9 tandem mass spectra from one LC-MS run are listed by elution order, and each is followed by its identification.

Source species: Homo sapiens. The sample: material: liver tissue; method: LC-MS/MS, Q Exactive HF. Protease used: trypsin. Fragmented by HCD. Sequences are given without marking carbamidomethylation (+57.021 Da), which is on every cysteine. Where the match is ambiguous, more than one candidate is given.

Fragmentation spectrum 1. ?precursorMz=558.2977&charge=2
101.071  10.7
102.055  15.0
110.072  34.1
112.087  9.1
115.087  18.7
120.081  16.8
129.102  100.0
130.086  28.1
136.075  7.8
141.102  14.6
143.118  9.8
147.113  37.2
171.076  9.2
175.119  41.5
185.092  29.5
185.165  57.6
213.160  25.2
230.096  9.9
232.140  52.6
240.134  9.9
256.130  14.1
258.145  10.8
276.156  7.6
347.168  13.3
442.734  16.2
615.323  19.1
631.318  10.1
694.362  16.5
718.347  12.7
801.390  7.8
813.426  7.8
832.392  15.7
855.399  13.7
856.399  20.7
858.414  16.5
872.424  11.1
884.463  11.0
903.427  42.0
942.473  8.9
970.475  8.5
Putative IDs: {"IVANSANVN[Deamidated]GR": "90%"}
Precursor error: +7.0 ppm; From protein: von Willebrand factor A domain-containing protein 8 (VWA8, A3KMH1); Observed mass: 1114.581 Da; Order not fixed by the main ion series: I1-V2, A6-V8
Marked peaks: 112.087 immonium R-17, 175.119 y1, 185.165 a2, 213.160 b2, 232.140 y2, 347.168 y3, 631.318 y6, 718.347 y7, 832.392 y8, 903.427 y9

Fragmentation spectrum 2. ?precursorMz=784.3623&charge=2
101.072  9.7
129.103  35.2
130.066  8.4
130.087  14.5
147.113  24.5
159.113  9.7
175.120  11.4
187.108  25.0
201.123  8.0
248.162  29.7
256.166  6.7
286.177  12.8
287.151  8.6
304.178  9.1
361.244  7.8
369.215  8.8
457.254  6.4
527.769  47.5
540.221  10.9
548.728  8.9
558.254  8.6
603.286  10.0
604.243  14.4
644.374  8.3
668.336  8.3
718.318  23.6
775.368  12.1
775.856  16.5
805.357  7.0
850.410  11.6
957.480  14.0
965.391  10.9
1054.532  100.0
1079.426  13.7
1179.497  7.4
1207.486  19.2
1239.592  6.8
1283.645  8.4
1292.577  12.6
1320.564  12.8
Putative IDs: {"FRSPDDSCNQLTK": "99%"}
Precursor error: +0.2 ppm; From protein: Glycogen [starch] synthase, liver (GYS2, P54840); Observed mass: 1566.710 Da; Order not fixed by the main ion series: F1-R2, S3-D5
Marked peaks: 101.072 immonium Q, 129.103 y1-18, 130.087 y1-17, 147.113 y1, 248.162 y2, 287.151 b2-17, 304.178 b2, 361.244 y3, 540.221 b9^2, 603.286 b5, 604.243 b10^2, 718.318 b6, 775.368 prec-18^2, 775.856 prec-17^2, 805.357 b7, 850.410 y7, 965.391 b8, 1079.426 b9, 1179.497 a10, 1207.486 b10, 1292.577 a11, 1320.564 b11

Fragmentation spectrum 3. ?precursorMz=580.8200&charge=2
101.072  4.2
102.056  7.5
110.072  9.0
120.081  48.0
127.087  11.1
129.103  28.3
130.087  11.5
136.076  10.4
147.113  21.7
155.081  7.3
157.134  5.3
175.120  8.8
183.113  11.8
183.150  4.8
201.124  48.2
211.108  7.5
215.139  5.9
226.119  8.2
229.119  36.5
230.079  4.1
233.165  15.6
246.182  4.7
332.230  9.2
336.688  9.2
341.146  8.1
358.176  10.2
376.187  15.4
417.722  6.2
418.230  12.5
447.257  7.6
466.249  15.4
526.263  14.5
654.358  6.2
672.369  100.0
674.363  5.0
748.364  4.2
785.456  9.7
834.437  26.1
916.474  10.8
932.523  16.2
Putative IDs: {"EVFIPQDGKK": "99%"}
Precursor error: +1.5 ppm; From protein: Cysteine--tRNA ligase, cytoplasmic (CARS1, P49589); Observed mass: 1159.625 Da; Order not fixed by the main ion series: E1-V2, P5-Q6, G8-K9
Marked peaks: 101.072 immonium Q, 102.056 a1, 120.081 immonium F, 129.103 y1-18, 130.087 y1-17, 147.113 y1, 201.124 a2, 211.108 b2-18, 226.119 int(PQ), 229.119 b2, 332.230 y3, 336.688 y6^2, 341.146 int(PQD), 358.176 b3-18, 376.187 b3, 447.257 y4, 526.263 int(PQDGK), 654.358 y6-18, 672.369 y6, 785.456 y7, 932.523 y8

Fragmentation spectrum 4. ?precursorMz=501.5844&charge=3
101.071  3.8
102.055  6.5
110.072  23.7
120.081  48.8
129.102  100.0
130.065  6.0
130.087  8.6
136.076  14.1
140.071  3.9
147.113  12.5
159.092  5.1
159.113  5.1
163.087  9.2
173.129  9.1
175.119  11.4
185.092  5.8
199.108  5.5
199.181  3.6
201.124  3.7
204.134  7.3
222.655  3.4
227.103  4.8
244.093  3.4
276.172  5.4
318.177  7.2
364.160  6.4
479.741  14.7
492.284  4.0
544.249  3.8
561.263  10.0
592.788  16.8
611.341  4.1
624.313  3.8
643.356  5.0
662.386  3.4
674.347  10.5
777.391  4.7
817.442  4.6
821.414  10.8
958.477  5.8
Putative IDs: {"[Carbamyl]-FKPEHFLNENGK": "99%"}
Precursor error: -0.0 ppm; From protein: Cytochrome P450 2E1 (CYP2E1, P05181); Observed mass: 1501.731 Da; Order not fixed by the main ion series: F1-K2, P3-E4, N8-E9
Marked peaks: 102.055 immonium E, 110.072 immonium H, 120.081 immonium F, 129.102 y1-18, 130.087 y1-17, 147.113 y1, 163.087 a1, 199.108 int(PE-28), 204.134 y2, 227.103 int(PE), 244.093 int(NE), 318.177 y3, 364.160 int(PEH), 479.741 y8^2, 561.263 y5, 592.788 y10^2, 624.313 int(PEHFL), 674.347 y6, 821.414 y7, 958.477 y8

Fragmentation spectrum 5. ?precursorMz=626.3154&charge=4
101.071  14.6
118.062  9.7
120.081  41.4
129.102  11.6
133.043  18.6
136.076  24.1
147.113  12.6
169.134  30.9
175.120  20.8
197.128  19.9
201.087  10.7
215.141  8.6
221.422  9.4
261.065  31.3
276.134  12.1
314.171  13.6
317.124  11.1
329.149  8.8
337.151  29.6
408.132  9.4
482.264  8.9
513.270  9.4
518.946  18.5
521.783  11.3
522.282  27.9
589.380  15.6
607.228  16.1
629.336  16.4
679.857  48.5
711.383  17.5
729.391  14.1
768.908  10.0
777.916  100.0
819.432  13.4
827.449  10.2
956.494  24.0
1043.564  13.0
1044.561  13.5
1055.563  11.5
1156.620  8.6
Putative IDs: {"[Carbamyl]-GCFQAEIVPVTTTVHDDKGTKR": "99%"}
Precursor error: -0.3 ppm; From protein: 3-ketoacyl-CoA thiolase, peroxisomal (ACAA1, P09110); Observed mass: 2501.232 Da; Order not fixed by the main ion series: G1-C2, Q4-A5, E6-I7, K18-K21
Marked peaks: 101.071 immonium Q, 120.081 immonium F, 133.043 immonium C(cam), 175.120 y1, 197.128 y5^3, 201.087 int(AE), 261.065 b2, 276.134 int(FQ), 314.171 int(AEI), 329.149 int(QAE), 408.132 b3, 518.946 y14^3, 589.380 y5, 607.228 b5, 629.336 y11^2, 679.857 y12^2, 729.391 y13^2, 768.908 y14-18^2, 777.916 y14^2, 819.432 y7, 827.449 y15^2, 956.494 y8, 1055.563 y9, 1156.620 y10

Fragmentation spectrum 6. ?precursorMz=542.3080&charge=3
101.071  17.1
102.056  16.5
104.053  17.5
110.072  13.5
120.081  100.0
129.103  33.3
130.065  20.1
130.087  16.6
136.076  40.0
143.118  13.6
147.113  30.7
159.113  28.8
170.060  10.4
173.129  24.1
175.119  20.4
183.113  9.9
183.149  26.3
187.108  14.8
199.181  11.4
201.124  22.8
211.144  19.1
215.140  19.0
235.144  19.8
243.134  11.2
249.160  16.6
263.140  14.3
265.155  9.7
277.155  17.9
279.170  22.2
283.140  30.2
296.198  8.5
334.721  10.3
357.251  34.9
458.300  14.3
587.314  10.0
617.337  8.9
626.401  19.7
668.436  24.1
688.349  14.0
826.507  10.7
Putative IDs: {"ISLPGQMAGTPITPLK via the M+1 peak": "85%", "ISLPGQ[Deamidated]MAGTPITPLK": "5%"}
From protein: Golgi reassembly-stacking protein 2 (GORASP2, Q9H8Y8); Observed mass: 1623.902 Da (M+1 peak); Order not fixed by the main ion series: I1-S2, L3-A8, G9-T10, P11-I12, P14-L15
Marked peaks, taking the likeliest candidate: 101.071 immonium Q, 104.053 immonium M, 129.103 y1-18, 130.087 y1-17, 147.113 y1, 173.129 a2, 183.113 b2-18, 201.124 b2, 283.140 int(PGQ), 296.198 b3-18, 334.721 y6^2, 357.251 y3, 458.300 y4, 668.436 y6, 826.507 y8

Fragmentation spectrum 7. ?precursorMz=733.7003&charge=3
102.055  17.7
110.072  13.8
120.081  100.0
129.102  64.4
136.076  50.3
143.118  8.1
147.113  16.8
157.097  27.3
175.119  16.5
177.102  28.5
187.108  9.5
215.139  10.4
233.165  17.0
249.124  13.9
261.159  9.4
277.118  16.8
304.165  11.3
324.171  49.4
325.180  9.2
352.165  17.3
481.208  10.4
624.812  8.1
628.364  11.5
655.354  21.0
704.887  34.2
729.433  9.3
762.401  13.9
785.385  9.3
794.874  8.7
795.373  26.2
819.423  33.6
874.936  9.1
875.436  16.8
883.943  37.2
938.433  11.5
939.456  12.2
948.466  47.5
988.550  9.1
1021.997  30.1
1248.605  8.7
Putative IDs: {"[Carbamyl]-LFEENDVNLTHIESRPSR": "90%"}
Precursor error: +3.4 ppm; From protein: Phenylalanine-4-hydroxylase (PAH, P00439); Observed mass: 2198.079 Da; Order not fixed by the main ion series: N8-S17
Marked peaks: 102.055 immonium E, 110.072 immonium H, 120.081 immonium F, 129.102 a1, 157.097 b1, 175.119 y1, 215.139 int(LT), 249.124 int(FE-28), 277.118 int(FE), 304.165 b2, 655.354 y11^2, 704.887 y12^2, 762.401 y13^2, 819.423 y14^2, 874.936 y15-18^2, 875.436 y15-17^2, 883.943 y15^2, 939.456 y16-18^2, 948.466 y16^2, 1021.997 y17^2

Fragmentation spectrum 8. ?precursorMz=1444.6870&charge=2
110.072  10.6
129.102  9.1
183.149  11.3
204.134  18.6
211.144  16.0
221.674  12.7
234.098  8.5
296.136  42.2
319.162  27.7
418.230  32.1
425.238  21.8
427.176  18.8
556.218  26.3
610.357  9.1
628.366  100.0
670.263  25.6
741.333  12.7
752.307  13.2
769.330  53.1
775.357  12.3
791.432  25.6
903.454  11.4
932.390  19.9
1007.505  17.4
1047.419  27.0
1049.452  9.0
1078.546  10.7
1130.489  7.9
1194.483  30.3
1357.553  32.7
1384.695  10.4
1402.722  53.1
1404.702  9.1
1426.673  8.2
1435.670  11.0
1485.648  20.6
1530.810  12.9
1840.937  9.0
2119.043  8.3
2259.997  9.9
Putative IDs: {"GTHMENVYDFYKPNLASEYPIVDGK via the M+1 peak": "90%"}
From protein: Hydroxymethylglutaryl-CoA synthase, mitochondrial (HMGCS2, P54868); Observed mass: 2887.359 Da (M+1 peak); Order not fixed by the main ion series: G1-H3, P13-L15, S17-E18, P20-I21, G24-K25
Marked peaks: 110.072 immonium H, 129.102 y1-18, 183.149 int(PI-28), 204.134 y2, 211.144 int(PI), 296.136 b3, 319.162 y3, 418.230 y4, 425.238 int(PIVD), 427.176 b4, 556.218 b5, 610.357 y6-18, 628.366 y6, 670.263 b6, 741.333 a7, 752.307 b7-17, 769.330 b7, 791.432 y7, 903.454 y8-17, 932.390 b8, 1007.505 y9, 1047.419 b9, 1078.546 y10, 1194.483 b10, 1357.553 b11, 1384.695 y13-18, 1402.722 y13, 1435.670 prec-17^2, 1485.648 b12, 1530.810 y14, 1840.937 y16, 2119.043 y18, 2259.997 b19

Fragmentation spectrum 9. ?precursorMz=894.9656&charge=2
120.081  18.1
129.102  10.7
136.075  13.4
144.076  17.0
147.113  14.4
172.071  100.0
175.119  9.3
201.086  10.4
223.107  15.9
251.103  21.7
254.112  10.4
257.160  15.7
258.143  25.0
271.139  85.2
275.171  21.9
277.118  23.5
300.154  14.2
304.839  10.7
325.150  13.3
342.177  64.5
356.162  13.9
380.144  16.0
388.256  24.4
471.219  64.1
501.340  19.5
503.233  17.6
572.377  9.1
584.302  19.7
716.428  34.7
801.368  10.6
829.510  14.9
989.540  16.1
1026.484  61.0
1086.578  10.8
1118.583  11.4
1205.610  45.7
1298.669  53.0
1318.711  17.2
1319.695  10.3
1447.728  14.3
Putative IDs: {"[Carbamyl]-QVAELSECIGSALIQK": "99%"}
Precursor error: +4.4 ppm; From protein: Long-chain-fatty-acid--CoA ligase 1 (ACSL1, P33121); Observed mass: 1787.917 Da; Order not fixed by the main ion series: G10-S11
Marked peaks: 129.102 y1-18, 144.076 a1, 147.113 y1, 172.071 b1, 201.086 int(AE), 254.112 b2-17, 257.160 y2-18, 258.143 y2-17, 271.139 b2, 275.171 y2, 300.154 int(VAE), 325.150 b3-17, 342.177 b3, 388.256 y3, 471.219 b4, 501.340 y4, 572.377 y5, 584.302 b5, 716.428 y7, 829.510 y8, 989.540 y9, 1118.583 y10, 1205.610 y11, 1318.711 y12